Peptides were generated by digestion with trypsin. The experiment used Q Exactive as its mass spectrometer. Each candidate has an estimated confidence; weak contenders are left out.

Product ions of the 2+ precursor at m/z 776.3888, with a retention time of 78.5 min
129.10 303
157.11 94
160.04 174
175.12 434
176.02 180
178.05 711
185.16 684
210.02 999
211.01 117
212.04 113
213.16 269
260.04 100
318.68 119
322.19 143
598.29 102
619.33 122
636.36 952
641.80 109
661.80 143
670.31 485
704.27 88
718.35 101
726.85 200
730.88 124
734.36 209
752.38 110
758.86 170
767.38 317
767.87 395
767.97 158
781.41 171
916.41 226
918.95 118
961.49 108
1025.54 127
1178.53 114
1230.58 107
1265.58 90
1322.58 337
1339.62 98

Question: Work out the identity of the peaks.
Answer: 175.12 (y1 +R), 322.19 (y2 +F), 636.36 (y5 +SAR), 641.80 (y11^2), 1339.62 (y12 +G), 670.31 (y12^2), 726.85 (y13^2 +I), 213.16 (b2 +VI), 916.41 (b9), 1230.58 (b12 +SAR), 157.11 (y1-H2O), 619.33 (y5-NH3), 734.36 (y6-NH3), 961.49 (y8-NH3), 1178.53 (y10-NH3), 1265.58 (y11-NH3), 1322.58 (y12-NH3), 661.80 (y12-NH3^2), 185.16 (a2), 767.38 (prec-H2O^2), 767.87 (prec-NH3^2)

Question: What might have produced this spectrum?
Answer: VIGSGC(+57.02)NLDSARFR
Match confidence: 99%
Other possibilities: none close

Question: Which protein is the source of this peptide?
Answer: L-lactate dehydrogenase C chain (LDHC, P07864, Homo sapiens), residues 158 to 171 (shared; other genes: 6).

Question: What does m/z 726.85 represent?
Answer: m/z 726.85: y13^2, the last 13 residues (IGSGCNLDSARFR), charge 2+.